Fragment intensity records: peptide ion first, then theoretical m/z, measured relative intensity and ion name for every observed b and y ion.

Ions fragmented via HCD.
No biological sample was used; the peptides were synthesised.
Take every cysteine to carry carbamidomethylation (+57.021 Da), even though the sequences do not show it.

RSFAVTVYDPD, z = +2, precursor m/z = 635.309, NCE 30
231.0975	999 = y(2)
331.6847	10 = b(6)++
346.1245	140 = y(3)
462.2459	20 = b(4)
561.3143	80 = b(5)
662.3621	90 = b(6)
761.4304	160 = b(7)
924.4938	150 = b(8)
1039.5208	719 = b(9)

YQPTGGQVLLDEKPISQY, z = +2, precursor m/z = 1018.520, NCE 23
292.1292	160 = b(2)
310.1397	20 = y(2)
397.1718	30 = y(3)
490.2296	10 = b(4)
607.3086	80 = y(5)
732.3311	20 = b(7)
735.4036	30 = y(6)
820.4381	10 = b(15)++
831.3995	50 = b(8)
863.9542	50 = b(16)++
864.4462	100 = y(7)
872.9594	999 = y(16)++
927.9835	30 = b(17)++
944.4836	50 = b(9)
979.4731	80 = y(8)
1057.5676	40 = b(10)
1092.5571	70 = y(9)
1172.5946	20 = b(11)
1205.6412	70 = y(10)
1304.7096	30 = y(11)
1429.7322	20 = b(13)
1489.7897	10 = y(13)
1546.8112	20 = y(14)
1744.9116	70 = y(16)

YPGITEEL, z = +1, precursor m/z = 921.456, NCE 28
132.1019	30 = y(1)
261.1234	210 = b(2)
261.1445	70 = y(2)
318.1448	939 = b(3)
390.1871	40 = y(3)
431.2289	749 = b(4)
491.2348	140 = y(4)
532.2766	370 = b(5)
604.3188	40 = y(5)
661.3192	500 = b(6)
758.3931	999 = y(7)
790.3618	719 = b(7)

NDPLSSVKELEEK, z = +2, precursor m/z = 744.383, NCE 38
147.1128	629 = y(1)
230.0771	619 = b(2)
276.1554	460 = y(2)
327.1299	779 = b(3)
405.1980	160 = y(3)
440.2140	80 = b(4)
481.2637	80 = y(8)++
518.2820	519 = y(4)
524.7797	190 = y(9)++
581.3217	160 = y(10)++
629.8481	330 = y(11)++
647.3246	579 = y(5)
775.4196	609 = y(6)
874.4880	220 = y(7)
961.5201	360 = y(8)
1048.5521	999 = y(9)
1161.6361	280 = y(10)
1258.6890	220 = y(11)

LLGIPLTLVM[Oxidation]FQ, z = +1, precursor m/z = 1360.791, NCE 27
284.1969	40 = b(3)
397.2809	90 = b(4)
441.1802	120 = y(3)
494.3337	60 = b(5)
540.2487	90 = y(4)
708.4655	260 = b(7)
754.3804	110 = y(6)
821.5495	180 = b(8)
920.6179	180 = b(9)
964.5172	999 = y(8)
1067.6533	150 = b(10)
1134.6228	40 = y(10)
1214.7217	110 = b(11)

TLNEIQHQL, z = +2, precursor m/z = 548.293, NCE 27
215.1390	370 = b(2)
260.1605	30 = y(2)
329.1819	70 = b(3)
397.2194	210 = y(3)
418.7167	10 = b(7)++
441.2274	50 = y(7)++
458.2245	100 = b(4)
482.7460	20 = b(8)++
497.7694	40 = y(8)++
525.2780	170 = y(4)
571.3086	20 = b(5)
638.3621	210 = y(5)
767.4046	170 = y(6)
836.4261	20 = b(7)
881.4476	999 = y(7)
964.4847	10 = b(8)
994.5316	20 = y(8)

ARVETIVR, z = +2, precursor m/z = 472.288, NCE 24
175.1190	979 = y(1)
228.1455	180 = b(2)
274.1874	80 = y(2)
385.2320	70 = b(7)++
387.2714	60 = y(3)
436.7693	70 = y(7)++
456.2565	360 = b(4)
488.3191	430 = y(4)
557.3042	80 = b(5)
617.3617	260 = y(5)
670.3882	539 = b(6)
716.4301	619 = y(6)
769.4567	999 = b(7)